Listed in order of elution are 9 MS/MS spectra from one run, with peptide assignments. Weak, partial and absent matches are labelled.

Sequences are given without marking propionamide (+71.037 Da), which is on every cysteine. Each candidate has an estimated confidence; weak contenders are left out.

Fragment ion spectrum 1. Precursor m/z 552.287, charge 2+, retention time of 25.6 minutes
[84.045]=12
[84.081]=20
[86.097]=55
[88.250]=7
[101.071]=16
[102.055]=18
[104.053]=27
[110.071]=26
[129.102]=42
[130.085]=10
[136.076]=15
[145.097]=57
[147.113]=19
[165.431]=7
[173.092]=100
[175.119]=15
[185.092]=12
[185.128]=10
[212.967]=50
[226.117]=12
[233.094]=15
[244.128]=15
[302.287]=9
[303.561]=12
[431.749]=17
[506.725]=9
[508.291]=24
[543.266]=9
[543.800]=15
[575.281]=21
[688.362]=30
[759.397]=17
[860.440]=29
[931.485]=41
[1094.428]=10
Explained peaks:
- 175.119: y1
- 575.281: y4
- 688.362: y5
- 759.397: y6
- 860.440: y7
- 931.485: y8
- 173.092: b2
- 244.128: b3
- 226.117: b3-H2O
- 145.097: a2
- 185.128: int AL
- 84.045: imm. E-H2O
- 86.097: imm. L/I
- 101.071: imm. Q
- 102.055: imm. E
Possible identities:
1. TAATALQE[Methyl]ER	45%
2. TAATALQEE[Methyl]R	45%
Too few site-determining ions to place the modification firmly.

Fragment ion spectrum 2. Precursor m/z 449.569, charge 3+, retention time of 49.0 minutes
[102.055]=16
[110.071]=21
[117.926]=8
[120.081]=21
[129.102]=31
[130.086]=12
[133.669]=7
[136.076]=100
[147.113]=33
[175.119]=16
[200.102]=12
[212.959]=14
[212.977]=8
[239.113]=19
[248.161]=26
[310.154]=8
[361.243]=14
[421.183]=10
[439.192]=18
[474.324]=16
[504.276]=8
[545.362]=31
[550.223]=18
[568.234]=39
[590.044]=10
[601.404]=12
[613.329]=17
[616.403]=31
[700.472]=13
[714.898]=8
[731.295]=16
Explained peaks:
- 147.113: y1
- 248.161: y2
- 361.243: y3
- 474.324: y4
- 545.362: y5
- 616.403: y6
- 239.113: b2
- 310.154: b3
- 439.192: b4
- 568.234: b5
- 731.295: b6
- 129.102: y1-H2O
- 130.086: y1-NH3
- 421.183: b4-H2O
- 550.223: b5-H2O
- 102.055: imm. E
- 110.071: imm. H
- 136.076: imm. Y
Possible identities:
1. HTAEEYAALLTK	75%
2. something unlisted	25%

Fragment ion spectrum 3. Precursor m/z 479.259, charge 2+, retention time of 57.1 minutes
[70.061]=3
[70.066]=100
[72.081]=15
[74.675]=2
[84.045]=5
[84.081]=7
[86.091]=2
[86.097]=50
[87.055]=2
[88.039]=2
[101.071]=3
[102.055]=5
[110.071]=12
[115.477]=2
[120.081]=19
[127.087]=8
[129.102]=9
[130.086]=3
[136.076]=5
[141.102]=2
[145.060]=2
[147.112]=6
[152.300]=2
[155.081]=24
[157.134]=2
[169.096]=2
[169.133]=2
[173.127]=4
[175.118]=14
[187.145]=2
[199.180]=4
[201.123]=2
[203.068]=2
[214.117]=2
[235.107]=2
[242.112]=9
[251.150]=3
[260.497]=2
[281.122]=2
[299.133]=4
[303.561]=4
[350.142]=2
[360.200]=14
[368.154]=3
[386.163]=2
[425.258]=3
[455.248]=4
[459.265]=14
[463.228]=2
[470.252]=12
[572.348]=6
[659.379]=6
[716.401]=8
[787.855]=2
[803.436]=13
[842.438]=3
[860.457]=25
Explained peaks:
- 175.118: y1
- 360.200: y3
- 459.265: y4
- 572.348: y5
- 659.379: y6
- 716.401: y7
- 803.436: y8
- 860.457: y9
- 155.081: b2
- 242.112: b3
- 299.133: b4
- 386.163: b5
- 842.438: y9-H2O
- 281.122: b4-H2O
- 368.154: b5-H2O
- 127.087: a2
- 214.117: a3
- 470.252: precursor-H2O 2+
- 145.060: int GS
- 173.127: int SL-CO
- 201.123: int SL
- 70.066: imm. P
- 72.081: imm. V
- 84.045: imm. Q-NH3
- 86.097: imm. L/I
- 101.071: imm. Q
Possible identities:
1. PGSGSLVGQR	99%
Chemical formula: C39H68N14O14
Cleavages seen: 8 of 9

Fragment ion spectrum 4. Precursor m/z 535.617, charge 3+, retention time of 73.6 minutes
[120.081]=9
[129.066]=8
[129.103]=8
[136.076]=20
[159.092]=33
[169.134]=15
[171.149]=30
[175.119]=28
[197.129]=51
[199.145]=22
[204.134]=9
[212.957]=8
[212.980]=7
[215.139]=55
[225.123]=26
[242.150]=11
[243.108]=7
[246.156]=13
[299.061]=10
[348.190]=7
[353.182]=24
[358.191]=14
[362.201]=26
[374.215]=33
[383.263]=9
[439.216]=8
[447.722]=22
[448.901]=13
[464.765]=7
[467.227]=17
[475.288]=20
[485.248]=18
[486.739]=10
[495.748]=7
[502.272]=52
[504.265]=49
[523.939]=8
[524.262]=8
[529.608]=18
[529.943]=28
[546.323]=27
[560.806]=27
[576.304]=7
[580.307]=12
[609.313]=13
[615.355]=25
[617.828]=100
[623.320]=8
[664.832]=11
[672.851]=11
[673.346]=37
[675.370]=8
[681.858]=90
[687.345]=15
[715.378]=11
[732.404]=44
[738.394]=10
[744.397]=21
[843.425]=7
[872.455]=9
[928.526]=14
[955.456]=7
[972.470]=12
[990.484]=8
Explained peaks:
- 175.119: y1
- 246.156: y2
- 374.215: y3
- 502.272: y4
- 615.355: y5
- 447.722: y7 2+
- 504.265: y8 2+
- 560.806: y9 2+
- 617.828: y10 2+
- 681.858: y11 2+
- 738.394: y12 2+
- 990.484: b8
- 485.248: y4-NH3
- 495.748: y8-NH3 2+
- 609.313: y10-NH3 2+
- 672.851: y11-H2O 2+
- 673.346: y11-NH3 2+
- 225.123: b2-H2O
- 353.182: b3-H2O
- 467.227: b4-H2O
- 580.307: b5-H2O
- 972.470: b8-H2O
- 215.139: a2
- 529.608: precursor-H2O 3+
- 529.943: precursor-NH3 3+
- 242.150: int LQ
- 243.108: int QN
Possible identities:
1. ELQNLIQELQQAR + a sodium ion in place of a proton (+21.982 Da) (site open)	90%

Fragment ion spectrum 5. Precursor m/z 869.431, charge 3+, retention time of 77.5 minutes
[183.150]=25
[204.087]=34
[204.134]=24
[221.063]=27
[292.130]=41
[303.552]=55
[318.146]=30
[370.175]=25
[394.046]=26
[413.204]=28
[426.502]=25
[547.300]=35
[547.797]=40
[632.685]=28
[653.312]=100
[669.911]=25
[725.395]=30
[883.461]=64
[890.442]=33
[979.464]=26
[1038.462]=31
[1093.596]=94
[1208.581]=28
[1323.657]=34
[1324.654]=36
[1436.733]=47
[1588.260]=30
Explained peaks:
- 204.134: y2
- 725.395: y7
- 883.461: y9
- 1093.596: y11
- 547.300: y11 2+
- 1323.657: y13
- 1436.733: y14
- 1208.581: y22-NH3 2+
- 318.146: b3-H2O
- 1038.462: b9-H2O
- 292.130: int YQ
- 413.204: int DPLS
- 547.797: y11 2+ isotope
- 1324.654: y13 isotope
Possible identities:
1. ATYQNSDIYILDDPLSAVDAHVGK picked at isotope +1	85%
2. something unlisted	15%
Chemical formula: C115H177N29O40
Cleavages seen: 6 of 23

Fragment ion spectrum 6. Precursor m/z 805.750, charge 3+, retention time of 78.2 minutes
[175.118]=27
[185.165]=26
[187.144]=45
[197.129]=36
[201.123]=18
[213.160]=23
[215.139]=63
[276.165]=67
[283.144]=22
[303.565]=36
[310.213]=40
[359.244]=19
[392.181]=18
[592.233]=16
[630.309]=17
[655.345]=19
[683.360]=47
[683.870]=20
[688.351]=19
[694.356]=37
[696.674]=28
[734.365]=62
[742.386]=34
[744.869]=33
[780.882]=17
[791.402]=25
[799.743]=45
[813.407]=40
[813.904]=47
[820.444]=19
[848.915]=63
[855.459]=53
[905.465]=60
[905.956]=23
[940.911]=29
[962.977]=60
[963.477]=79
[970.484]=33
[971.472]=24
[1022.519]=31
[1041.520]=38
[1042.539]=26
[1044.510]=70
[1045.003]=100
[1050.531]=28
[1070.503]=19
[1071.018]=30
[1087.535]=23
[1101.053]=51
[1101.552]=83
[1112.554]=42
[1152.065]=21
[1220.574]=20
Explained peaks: no ion series assigned
Possible identities: no confident match

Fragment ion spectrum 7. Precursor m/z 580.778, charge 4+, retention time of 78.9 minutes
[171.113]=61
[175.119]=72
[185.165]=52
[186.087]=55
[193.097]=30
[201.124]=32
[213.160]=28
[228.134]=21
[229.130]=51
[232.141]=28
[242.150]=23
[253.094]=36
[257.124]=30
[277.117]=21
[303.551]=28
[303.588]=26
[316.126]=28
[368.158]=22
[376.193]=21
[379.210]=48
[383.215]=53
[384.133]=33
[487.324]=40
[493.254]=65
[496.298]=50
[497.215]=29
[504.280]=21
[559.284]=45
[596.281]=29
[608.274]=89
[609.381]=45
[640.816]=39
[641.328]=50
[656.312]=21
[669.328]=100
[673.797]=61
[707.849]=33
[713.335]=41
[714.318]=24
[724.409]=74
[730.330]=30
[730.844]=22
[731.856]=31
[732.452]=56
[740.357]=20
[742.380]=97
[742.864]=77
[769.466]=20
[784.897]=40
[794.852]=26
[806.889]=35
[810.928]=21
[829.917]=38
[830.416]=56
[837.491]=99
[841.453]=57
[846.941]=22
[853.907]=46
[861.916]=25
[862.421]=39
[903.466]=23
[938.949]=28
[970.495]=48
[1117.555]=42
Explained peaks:
- 175.119: y1
- 232.141: y2
- 379.210: y3
- 493.254: y4
- 656.312: y5
- 713.335: y6
- 861.916: y14 2+
- 740.357: y18 3+
- 213.160: b2
- 596.281: b5
- 829.917: y14-CH4SO 2+
- 185.165: a2
- 830.416: y14-CH4SO 2+ isotope
- 862.421: y14 2+ isotope
Possible identities:
1. VIMHDPFAM[Oxidation]RPFFGYNFGR picked at isotope +2	50%
2. VIM[Oxidation]HDPFAMRPFFGYNFGR picked at isotope +2	20%
3. VIMHDP[Oxidation]FAMRPFFGYNFGR picked at isotope +2	20%
4. something unlisted	10%
Too few site-determining ions to place the modification firmly.

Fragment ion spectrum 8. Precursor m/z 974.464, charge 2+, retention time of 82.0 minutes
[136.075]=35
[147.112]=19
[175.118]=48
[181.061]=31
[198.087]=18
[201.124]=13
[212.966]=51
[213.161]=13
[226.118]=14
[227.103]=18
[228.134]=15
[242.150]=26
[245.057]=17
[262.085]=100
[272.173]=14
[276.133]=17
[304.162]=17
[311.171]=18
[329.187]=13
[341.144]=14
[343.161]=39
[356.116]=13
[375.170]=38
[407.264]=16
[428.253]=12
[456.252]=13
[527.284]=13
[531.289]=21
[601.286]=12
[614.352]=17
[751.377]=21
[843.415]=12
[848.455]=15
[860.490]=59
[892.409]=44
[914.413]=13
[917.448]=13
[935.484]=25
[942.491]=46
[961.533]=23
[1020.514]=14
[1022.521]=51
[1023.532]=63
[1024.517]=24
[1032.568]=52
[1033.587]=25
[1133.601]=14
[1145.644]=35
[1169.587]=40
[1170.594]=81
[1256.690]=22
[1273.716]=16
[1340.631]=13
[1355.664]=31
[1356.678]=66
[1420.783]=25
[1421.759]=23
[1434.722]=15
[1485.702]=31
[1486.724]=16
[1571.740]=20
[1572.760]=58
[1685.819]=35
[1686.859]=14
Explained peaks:
- 175.118: y1
- 304.162: y2
- 531.289: y4
- 848.455: y7
- 935.484: y8
- 1022.521: y9
- 1169.587: y10
- 1355.664: y11
- 1571.740: y13
- 262.085: b2
- 375.170: b3
- 198.087: b2-CH4SO
- 245.057: b2-NH3
- 311.171: b3-CH4SO
- 1023.532: y9 isotope
- 1170.594: y10 isotope
- 1356.678: y11 isotope
Possible identities:
1. NM[Oxidation]LSEWFSSGFLNLER picked at isotope +2	99%
Chemical formula: C87H128N22O27S
Cleavages seen: 10 of 15

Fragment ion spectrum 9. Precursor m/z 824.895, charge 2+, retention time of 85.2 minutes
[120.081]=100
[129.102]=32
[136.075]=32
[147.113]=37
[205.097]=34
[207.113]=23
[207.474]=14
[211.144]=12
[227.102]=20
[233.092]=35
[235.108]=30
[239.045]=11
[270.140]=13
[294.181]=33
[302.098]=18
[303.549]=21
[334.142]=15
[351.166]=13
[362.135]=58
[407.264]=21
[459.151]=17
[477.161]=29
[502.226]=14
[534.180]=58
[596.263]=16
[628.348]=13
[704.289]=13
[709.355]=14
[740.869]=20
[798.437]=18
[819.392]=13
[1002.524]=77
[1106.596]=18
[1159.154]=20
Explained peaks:
- 147.113: y1
- 294.181: y2
- 407.264: y3
- 798.437: y6
- 1002.524: y8
- 233.092: b2
- 362.135: b3
- 477.161: b4
- 534.180: b5
- 704.289: b7
- 129.102: y1-H2O
- 459.151: b4-H2O
- 205.097: a2
- 334.142: a3
- 302.098: int EDG
- 120.081: imm. F
- 136.075: imm. Y
Possible identities:
1. [Formyl]-GFEDGLGFEYVIFK	90%
Chemical formula: C80H109N15O23
Cleavages seen: 10 of 13

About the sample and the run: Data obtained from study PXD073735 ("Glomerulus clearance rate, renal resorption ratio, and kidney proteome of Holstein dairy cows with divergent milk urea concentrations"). The sample comes from Bos taurus. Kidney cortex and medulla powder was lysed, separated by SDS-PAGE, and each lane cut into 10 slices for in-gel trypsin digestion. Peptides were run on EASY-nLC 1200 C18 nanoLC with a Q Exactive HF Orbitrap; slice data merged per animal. Conditions of this sample: strain: German Holstein; material: kidney cortex and medulla; medium: total mixed ration, 15% crude protein. Digestion of the proteins employed trypsin. Acquisition was done on Q Exactive HF.